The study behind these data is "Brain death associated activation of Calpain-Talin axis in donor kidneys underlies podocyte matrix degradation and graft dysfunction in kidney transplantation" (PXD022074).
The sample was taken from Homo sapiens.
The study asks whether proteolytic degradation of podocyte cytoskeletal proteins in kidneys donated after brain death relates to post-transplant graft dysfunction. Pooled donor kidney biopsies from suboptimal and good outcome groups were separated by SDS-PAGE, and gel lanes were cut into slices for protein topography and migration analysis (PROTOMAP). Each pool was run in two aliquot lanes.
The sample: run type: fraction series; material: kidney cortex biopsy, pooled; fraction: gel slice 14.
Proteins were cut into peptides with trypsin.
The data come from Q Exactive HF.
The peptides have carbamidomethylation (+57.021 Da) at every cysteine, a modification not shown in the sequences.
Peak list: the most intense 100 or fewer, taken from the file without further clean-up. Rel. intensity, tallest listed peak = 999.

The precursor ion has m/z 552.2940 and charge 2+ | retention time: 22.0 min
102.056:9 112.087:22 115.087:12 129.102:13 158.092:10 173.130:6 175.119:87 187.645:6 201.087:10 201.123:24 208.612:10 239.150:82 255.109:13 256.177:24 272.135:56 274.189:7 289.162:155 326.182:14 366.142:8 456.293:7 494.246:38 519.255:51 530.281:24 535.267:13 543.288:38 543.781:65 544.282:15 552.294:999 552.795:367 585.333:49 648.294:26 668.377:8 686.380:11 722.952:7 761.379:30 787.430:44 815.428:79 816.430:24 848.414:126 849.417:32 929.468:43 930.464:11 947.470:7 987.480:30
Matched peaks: y1 (175.119), y2 (289.162), y4 (519.255), y5 (648.294), y6 (761.379), y7 (848.414), b2 (256.177), b4 (456.293), b5 (585.333), b6 (686.380), b7 (815.428), b8 (929.468), y1-NH3 (158.092), y2-NH3 (272.135), y8-NH3 (987.480), y8-NH3²⁺ (494.246), b2-NH3 (239.150), b3-NH3 (326.182), b6-H2O (668.377), a7 (787.430), parent-H2O²⁺ (543.288), parent-NH3²⁺ (543.781), parent²⁺ (552.294), int. SL-CO (173.130), int. SL (201.123), immonium E (102.056), immonium R-NH3 (112.087), parent-NH3²⁺+i (544.282), parent²⁺+i (552.795), b7+i (816.430), y7+i (849.417), b8+i (930.464)
Peptide call: VRSLETENR (99%)
Mass error: +0.3 ppm; Intensity explained: 95%; Backbone bonds with an ion: 7 of 8; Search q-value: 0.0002; Protein: Keratin, type I cytoskeletal 18 (KRT18, P05783); Organism: Homo sapiens; Measured neutral mass: 1102.573 Da